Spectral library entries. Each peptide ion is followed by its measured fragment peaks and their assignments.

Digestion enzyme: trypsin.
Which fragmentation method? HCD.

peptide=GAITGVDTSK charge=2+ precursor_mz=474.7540
101.071  0.20 <a2>
102.055  0.09
110.071  0.91
129.066  0.15 <b2>
129.102  0.18 <y1-H2O>
130.086  0.07 <y1-NH3>
136.076  0.06
142.123  0.04
147.113  0.11 <y1>
155.082  0.13
156.077  0.59
157.097  0.04 <int(GV)>
157.134  0.06
159.077  0.05 <int(TG)>
175.119  0.11
183.076  0.14
185.093  0.04
187.144  0.13 <int(IT-CO)>
195.088  0.11
197.129  0.06 <int(IT-H2O)>
209.104  0.04
213.087  0.07
215.139  0.17 <int(IT)>
216.135  0.04 <y2-H2O>
217.082  0.04 <int(DT)>
227.269  0.04
234.145  0.18 <y2>
241.082  0.05
242.150  0.13 <b3>
255.145  0.09
258.145  0.04 <int(TGV)>
266.114  0.04
293.646  0.13
294.157  0.10
317.183  0.04 <y3-H2O>
335.193  0.24 <y3>
343.197  0.08 <b4>
367.162  0.08
373.172  0.10 <int(TGVD)>
395.157  0.13
414.197  0.04
431.216  0.05
432.211  0.05 <y4-H2O>
449.226  0.09
450.220  0.22 <y4>
457.267  0.06
467.251  0.04
472.289  0.15
506.190  0.04
524.200  0.05
543.244  0.04
549.289  0.06 <y5>
561.258  0.04
561.755  0.04
586.286  0.10
606.310  0.57 <y6>
609.349  0.04
635.229  0.08
653.244  0.04
657.322  0.06
689.347  0.11 <y7-H2O>
707.357  1.00 <y7>
717.339  0.07
820.443  0.10 <y8>
Confidence: high

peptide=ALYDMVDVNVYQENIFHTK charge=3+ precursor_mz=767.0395
101.071  0.14 <imm Q>
102.055  0.11 <imm E>
104.053  0.20 <imm M>
110.071  0.51 <imm H>
115.087  0.10
120.081  0.28 <imm F>
128.071  0.07
129.102  0.22 <y1-H2O>
130.086  0.11 <y1-NH3>
136.062  0.13
136.076  1.00 <imm Y>
143.118  0.10
147.113  0.20 <y1>
157.134  0.61 <a2>
164.093  0.12
169.134  0.12
173.129  0.13
175.090  0.08
175.119  0.11
183.113  0.13
185.129  0.20 <b2>
185.165  0.09
186.124  0.07
187.108  0.10
187.144  0.15
197.129  0.12
201.124  0.28
214.119  0.08
215.103  0.08
215.139  0.17
219.080  0.13
223.156  0.17
227.275  0.07
229.119  0.09
247.075  0.10
251.151  0.13
279.098  0.15
296.197  0.13
298.176  0.09
329.146  0.08 <int(DVN)>
346.144  0.08 <int(DMV)>
358.091  0.10
385.220  0.11 <y3>
397.245  0.19
410.139  0.08 <int(YDM)>
415.256  0.09
418.267  0.07
428.215  0.08 <int(VDVN)>
461.171  0.07 <int(DMVD)>
532.288  0.11 <y4>
862.454  0.09
863.460  0.09
888.461  0.08 <y7>
933.492  0.13
934.493  0.22
1004.528  0.25
1005.531  0.48
1016.518  0.10 <y8>
1051.595  0.13
1118.617  0.16
1179.582  0.29 <y9>
1219.663  0.23
1278.651  0.08 <y10>
1392.692  0.13 <y11>
Confidence: high

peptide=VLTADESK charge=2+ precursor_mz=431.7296
101.071  0.66
102.055  0.02 <imm E>
110.071  0.08
115.086  0.02
129.066  0.04
129.102  0.51 <y1-H2O>
130.086  0.11 <y1-NH3>
136.075  0.03
145.097  0.02
147.076  0.03
147.113  0.39 <y1>
157.097  0.17
169.061  0.02
173.092  0.03
174.124  0.13
175.119  0.05
185.165  0.33 <a2>
186.087  0.09
187.071  0.02
197.128  0.03
213.160  0.08 <b2>
215.139  0.04
216.134  0.03 <y2-H2O>
227.269  0.02
234.145  0.15 <y2>
239.150  0.07
240.134  0.15
245.077  0.02
257.143  0.02
257.161  0.48
258.145  0.51
267.145  0.02
268.129  0.02
275.171  0.35
285.156  0.55
288.120  0.04 <int(TAD)>
297.156  0.10
301.129  0.01
303.166  0.06
314.184  0.04
314.206  0.02 <b3>
315.166  0.19
332.109  0.02 <int(DES)>
332.193  1.00
343.160  0.02
345.177  0.05 <y3-H2O>
359.702  0.03
363.188  0.04 <y3>
373.191  0.03 <y7-H2O^2+>
381.195  0.02
396.225  0.06
413.251  0.10
414.235  0.21
417.161  0.03 <int(TADE)>
478.214  0.07 <y4>
504.194  0.02
549.251  0.08 <y5>
567.252  0.02
619.267  0.04
632.288  0.02 <y6-H2O>
650.299  0.33 <y6>
660.283  0.05
745.374  0.04 <y7-H2O>
763.384  0.09 <y7>
Confidence: high

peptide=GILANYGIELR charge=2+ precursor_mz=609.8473
101.071  0.11
102.055  0.14 <imm E>
104.053  0.13
110.071  1.00
115.087  0.05
120.081  0.42
129.066  0.06
129.102  0.25
130.065  0.06
130.086  0.17
136.076  0.31 <imm Y>
141.102  0.05
143.118  0.64 <a2>
147.113  0.23
156.077  0.16
157.134  0.21 <int(LA-CO)>
158.093  0.06 <y1-NH3>
159.077  0.08
159.092  0.18
159.113  0.07
169.134  0.06
171.113  0.27 <b2>
173.129  0.16
175.119  0.30 <y1>
181.108  0.05
183.113  0.05
185.129  0.12 <int(LA)>
187.072  0.06
187.108  0.05
187.144  0.06
193.098  0.05
197.129  0.08
199.181  0.06
200.140  0.05
201.124  0.11
209.104  0.11
215.140  0.06
217.137  0.07
232.141  0.08
234.638  0.06
239.176  0.06
244.166  0.07
246.182  0.04
251.151  0.09
254.150  0.06
267.109  0.05
272.174  0.05
284.197  0.17 <b3>
288.204  0.19 <y2>
299.172  0.06 <int(LAN)>
322.188  0.08
331.209  0.08
417.246  0.07 <y3>
432.246  0.09
468.271  0.05
530.330  0.04 <y4>
587.353  0.36 <y5>
672.354  0.07
750.416  0.30 <y6>
847.432  0.07 <y7-NH3>
864.458  0.52 <y7>
918.466  0.06 <y8-NH3>
935.496  0.66 <y8>
1048.581  0.26 <y9>
Confidence: high